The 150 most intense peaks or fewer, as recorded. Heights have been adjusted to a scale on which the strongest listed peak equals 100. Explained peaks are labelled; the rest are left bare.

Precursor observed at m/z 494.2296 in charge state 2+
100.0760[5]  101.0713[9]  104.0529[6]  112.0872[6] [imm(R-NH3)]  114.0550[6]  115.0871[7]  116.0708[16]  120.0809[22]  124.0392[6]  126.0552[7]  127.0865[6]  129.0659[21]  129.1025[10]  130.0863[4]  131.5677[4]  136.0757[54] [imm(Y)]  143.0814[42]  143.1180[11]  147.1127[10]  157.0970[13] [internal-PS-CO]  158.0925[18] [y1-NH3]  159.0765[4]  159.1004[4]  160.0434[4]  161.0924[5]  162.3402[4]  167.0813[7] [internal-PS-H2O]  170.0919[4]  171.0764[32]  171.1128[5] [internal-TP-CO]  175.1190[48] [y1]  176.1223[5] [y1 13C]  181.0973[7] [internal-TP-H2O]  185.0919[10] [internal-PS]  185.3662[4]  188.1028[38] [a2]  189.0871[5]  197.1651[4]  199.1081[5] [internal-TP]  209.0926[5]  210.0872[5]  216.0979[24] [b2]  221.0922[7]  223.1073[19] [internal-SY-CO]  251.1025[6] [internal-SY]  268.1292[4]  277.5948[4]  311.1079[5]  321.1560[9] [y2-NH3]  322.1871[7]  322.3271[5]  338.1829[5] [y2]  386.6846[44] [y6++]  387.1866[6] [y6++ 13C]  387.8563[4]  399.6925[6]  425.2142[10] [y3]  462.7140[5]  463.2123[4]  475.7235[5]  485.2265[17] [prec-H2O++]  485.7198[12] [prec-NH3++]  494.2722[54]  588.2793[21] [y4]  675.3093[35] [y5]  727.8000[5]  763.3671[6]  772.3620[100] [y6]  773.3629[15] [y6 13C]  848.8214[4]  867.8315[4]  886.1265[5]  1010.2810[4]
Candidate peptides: {"NTPSYSYR": "99%"}
Modified residues: none | Elemental formula: C43H62N12O15 | Calculated monoisotopic mass: 986.4458 Da | Error: -1.1 ppm | Explained intensity: 57% | Bond coverage: 6 of 7 | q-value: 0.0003 | Protein match: Cytochrome c oxidase subunit 1 (cox1, Q8HN53) | Residues: 532-539 | Species: Brugia malayi | Measured neutral mass: 986.445 Da | Order not shown by the fragments: N1-T2

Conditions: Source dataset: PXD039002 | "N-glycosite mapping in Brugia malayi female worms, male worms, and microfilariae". The sample was sourced from Brugia malayi. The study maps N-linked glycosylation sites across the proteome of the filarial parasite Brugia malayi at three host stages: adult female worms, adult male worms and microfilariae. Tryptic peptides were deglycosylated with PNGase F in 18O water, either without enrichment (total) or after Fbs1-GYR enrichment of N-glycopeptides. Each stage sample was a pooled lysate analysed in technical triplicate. The sample: material: whole worms; time: adult male; treatment: PNGase F deglycosylation in 18O water; extract: total tryptic peptides (no enrichment). enzyme=trypsin. Source instrument: Q Exactive.